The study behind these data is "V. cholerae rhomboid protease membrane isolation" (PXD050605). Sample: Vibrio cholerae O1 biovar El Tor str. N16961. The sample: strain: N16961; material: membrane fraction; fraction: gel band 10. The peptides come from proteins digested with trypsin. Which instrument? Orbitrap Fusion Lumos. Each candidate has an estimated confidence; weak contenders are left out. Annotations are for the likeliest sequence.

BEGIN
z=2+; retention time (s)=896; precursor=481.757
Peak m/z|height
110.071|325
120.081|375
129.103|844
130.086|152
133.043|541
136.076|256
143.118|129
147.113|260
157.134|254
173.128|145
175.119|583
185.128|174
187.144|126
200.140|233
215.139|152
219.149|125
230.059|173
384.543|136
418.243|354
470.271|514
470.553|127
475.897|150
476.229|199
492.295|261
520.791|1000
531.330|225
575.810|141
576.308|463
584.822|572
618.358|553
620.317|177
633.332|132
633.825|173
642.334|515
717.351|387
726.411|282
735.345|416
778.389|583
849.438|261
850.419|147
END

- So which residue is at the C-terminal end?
  Arginine [R].

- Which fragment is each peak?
  133.043  C(cam) immonium
157.134  a2
175.119  y1
185.128  b2
418.243  y4
531.330  y5
618.358  y6
778.389  y7
849.438  y8

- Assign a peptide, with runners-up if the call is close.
  1) LAC(cam)SIGSVR (99%)